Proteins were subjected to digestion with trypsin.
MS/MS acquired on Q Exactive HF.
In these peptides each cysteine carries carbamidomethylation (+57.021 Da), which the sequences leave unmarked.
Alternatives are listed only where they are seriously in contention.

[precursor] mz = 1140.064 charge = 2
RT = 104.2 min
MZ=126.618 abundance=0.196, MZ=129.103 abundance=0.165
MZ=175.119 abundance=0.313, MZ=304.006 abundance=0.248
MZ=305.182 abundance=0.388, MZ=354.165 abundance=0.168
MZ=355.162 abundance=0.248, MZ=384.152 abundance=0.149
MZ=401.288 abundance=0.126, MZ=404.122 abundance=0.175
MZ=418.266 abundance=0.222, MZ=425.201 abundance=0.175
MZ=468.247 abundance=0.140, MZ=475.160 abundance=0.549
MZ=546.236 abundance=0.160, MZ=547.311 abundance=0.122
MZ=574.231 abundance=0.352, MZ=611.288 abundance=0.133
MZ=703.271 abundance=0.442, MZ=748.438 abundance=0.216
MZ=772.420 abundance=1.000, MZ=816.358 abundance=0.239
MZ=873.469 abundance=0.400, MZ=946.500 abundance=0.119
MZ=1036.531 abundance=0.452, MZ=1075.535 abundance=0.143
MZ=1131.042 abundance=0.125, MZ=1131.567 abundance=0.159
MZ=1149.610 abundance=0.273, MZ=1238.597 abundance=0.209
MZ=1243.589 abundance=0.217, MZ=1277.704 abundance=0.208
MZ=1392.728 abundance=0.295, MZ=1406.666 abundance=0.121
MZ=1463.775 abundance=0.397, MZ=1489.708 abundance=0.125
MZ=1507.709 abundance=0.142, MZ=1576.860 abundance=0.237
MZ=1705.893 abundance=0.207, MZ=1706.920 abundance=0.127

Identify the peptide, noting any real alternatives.
N(deam)GACAVEIADKIYTPQEISAK (high, 98%)

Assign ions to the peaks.
129.103 [y1-H2O] | 305.182 [y3] | 355.162 [int PQE] | 404.122 [b4] | 418.266 [y4] | 468.247 [int PQEI] | 475.160 [b5] | 546.236 [a6] | 547.311 [y5] | 574.231 [b6] | 703.271 [b7] | 772.420 [y7] | 816.358 [b8] | 873.469 [y8] | 1036.531 [y9] | 1131.042 [precursor-H2O^2+] | 1131.567 [precursor-NH3^2+] | 1149.610 [y10] | 1243.589 [b12] | 1277.704 [y11] | 1392.728 [y12] | 1406.666 [b13] | 1463.775 [y13] | 1489.708 [b14-H2O] | 1507.709 [b14] | 1576.860 [y14] | 1705.893 [y15]

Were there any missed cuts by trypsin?
The missed-cleavage count is 1, with no cut after K11.

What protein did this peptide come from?
Chaperone protein DnaK (dnaK, A0AAI8MM49), residues 97 to 117.

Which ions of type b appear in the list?
b4, b5, b6, b7, b8, b12, b13 and b14.

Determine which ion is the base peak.
Ion: y7. m/z: 772.420. Corresponds to the last 7 residues (PQEISAK), charge 1+.